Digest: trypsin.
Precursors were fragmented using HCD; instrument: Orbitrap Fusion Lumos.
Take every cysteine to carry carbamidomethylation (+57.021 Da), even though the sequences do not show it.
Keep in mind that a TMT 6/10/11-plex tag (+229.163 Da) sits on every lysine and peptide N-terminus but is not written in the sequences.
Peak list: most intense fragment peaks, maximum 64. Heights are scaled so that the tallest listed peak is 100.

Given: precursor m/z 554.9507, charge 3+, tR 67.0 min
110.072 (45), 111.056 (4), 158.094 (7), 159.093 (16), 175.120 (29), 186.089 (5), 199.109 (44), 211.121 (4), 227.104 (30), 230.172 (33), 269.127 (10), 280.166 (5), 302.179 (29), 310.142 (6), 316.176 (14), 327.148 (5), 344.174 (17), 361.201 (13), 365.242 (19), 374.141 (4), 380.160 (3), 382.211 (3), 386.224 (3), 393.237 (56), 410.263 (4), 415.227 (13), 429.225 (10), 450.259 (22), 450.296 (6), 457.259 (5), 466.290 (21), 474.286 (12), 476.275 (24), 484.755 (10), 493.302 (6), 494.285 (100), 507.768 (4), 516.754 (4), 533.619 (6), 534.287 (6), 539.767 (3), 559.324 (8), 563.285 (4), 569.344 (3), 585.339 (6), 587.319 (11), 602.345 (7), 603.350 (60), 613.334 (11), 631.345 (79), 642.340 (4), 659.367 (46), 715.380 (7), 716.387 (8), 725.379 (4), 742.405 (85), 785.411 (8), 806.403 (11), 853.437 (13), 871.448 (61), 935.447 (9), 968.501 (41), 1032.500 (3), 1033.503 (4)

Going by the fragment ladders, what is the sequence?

The neutral mass of the precursor (m/z 554.9507, 3+) is 1661.830 Da.

Here is the y series, read from the C-terminus and starting from water plus a proton (19.018):
y1 175.120: +156.102 = R
y2 361.201: +186.081 = W
y3 474.286: +113.085 = L/I
y4 602.345: +128.059 = Q
y5 659.367: +57.022 = G
y6 806.403: +147.036 = M(+15.99)
y7 935.447: +129.044 = E
y8 1032.500: +97.053 = P
From the last y ion to the whole peptide (MH+): 630.34 = a gap (residues unknown)

The b-ion series, read from the N-terminus, with a start of 1.007 (one proton):
b1 393.237: +392.230 = Y with the terminal +229.16
b2 494.285: +101.048 = T
b3 631.345: +137.060 = H

The spectrum is assigned to YTHPEM[Oxidation]GQLWR, calculated mass 1661.819 Da. Telling L from I takes more than these masses.

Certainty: 0.99
Fragment assignments: 175.120 is y1; 361.201 is y2; 474.286 is y3; 602.345 is y4; 659.367 is y5; 806.403 is y6; 935.447 is y7; 1032.500 is y8; 516.754 is y8 2+; 393.237 is b1; 494.285 is b2; 631.345 is b3; 316.176 is b3 2+; 429.225 is b5 2+; 158.094 is y1-NH3; 344.174 is y2-NH3; 457.259 is y3-NH3; 642.340 is y5-NH3; 742.405 is y6-CH4SO; 871.448 is y7-CH4SO; 968.501 is y8-CH4SO; 484.755 is y8-CH4SO 2+; 476.275 is b2-H2O; 613.334 is b3-H2O; 365.242 is a1; 466.290 is a2; 603.350 is a3; 533.619 is precursor-CH4SO 3+; 186.089 is int. GQ; 199.109 is int. PE-CO; 227.104 is int. PE; 374.141 is int. PEM[Oxidation]; 110.072 is immonium H; 159.093 is immonium W; 230.172 is whole tag; 1033.503 is y8 isotope